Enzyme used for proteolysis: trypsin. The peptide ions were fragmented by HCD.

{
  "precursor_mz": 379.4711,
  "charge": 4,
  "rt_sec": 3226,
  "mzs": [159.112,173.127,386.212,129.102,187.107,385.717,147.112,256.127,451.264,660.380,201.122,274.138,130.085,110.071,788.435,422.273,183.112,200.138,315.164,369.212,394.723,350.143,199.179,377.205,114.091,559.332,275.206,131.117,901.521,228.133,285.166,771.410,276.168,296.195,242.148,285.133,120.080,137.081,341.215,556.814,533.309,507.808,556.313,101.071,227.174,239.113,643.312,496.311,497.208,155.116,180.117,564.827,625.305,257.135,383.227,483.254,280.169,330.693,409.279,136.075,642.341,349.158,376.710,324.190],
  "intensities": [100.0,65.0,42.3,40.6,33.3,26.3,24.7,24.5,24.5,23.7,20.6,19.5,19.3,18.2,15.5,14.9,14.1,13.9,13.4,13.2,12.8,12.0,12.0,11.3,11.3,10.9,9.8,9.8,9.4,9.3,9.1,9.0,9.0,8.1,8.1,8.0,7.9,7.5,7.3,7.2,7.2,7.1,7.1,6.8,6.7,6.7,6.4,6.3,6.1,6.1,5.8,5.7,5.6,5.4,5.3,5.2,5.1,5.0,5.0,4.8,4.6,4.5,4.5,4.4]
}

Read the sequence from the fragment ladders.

With a charge of 4+, the precursor at m/z 379.4711 amounts to 1513.855 Da as a neutral molecule.

For the y series, read from the C-terminus and start from water plus a proton (19.018):
y1 147.112: +128.094 = K
y2 275.206: +128.094 = K
y3 422.273: +147.067 = F
y4 559.332: +137.059 = H
y5 660.380: +101.048 = T
y6 788.435: +128.055 = Q
y7 901.521: +113.086 = L/I
Mass difference, last y ion to MH+: 613.34 = a stretch of undetermined residues

With a proton (1.007) as the starting point, the b ladder from the N-terminus reads:
b2 187.107: +186.100 = possibly S + V
b3 274.138: +87.031 = S

Joining the ladders at b 274.138 and y 901.521: 340.21 = a stretch of undetermined residues

So far the sequence reads (186.100 Da)S(340.21 Da)LQTHFKK, with masses in place of the unread parts. L = Leu or Ile.

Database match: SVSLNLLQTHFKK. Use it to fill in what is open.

SV weighs 186.100, for the gap of 186.100.
LNL weighs 340.211, for the gap of 340.21.
Calculated mass 1513.862 Da; observed 1513.855 Da.

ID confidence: firm, 99%
Annotation:
  101.071 immonium Q
  110.071 immonium H
  120.080 immonium F
  129.102 y(1)-H2O
  130.085 y(1)-NH3
  147.112 y(1)
  159.112 a(2)
  173.127 int(SL-CO)
  183.112 int(SL-H2O)
  187.107 b(2)
  199.179 int(LL-CO)
  200.138 int(LN-CO)
  201.122 int(SL)
  227.174 int(LL)
  228.133 int(LN)
  239.113 int(TH)
  242.148 int(LQ)
  256.127 b(3)-H2O
  274.138 b(3)
  275.206 y(2)
  276.168 int(FK)
  280.169 y(4)^2+
  285.133 int(HF)
  315.164 int(SLN)
  330.693 y(5)^2+
  341.215 int(LNL)
  369.212 b(4)-H2O
  385.717 y(6)-H2O^2+
  386.212 y(6)-NH3^2+
  394.723 y(6)^2+
  422.273 y(3)
  451.264 y(7)^2+
  483.254 b(5)-H2O
  507.808 y(8)^2+
  556.313 y(9)-NH3^2+
  556.814 y(9)-NH3^2+ 13C
  559.332 y(4)
  564.827 y(9)^2+
  660.380 y(5)
  771.410 y(6)-NH3
  788.435 y(6)
  901.521 y(7)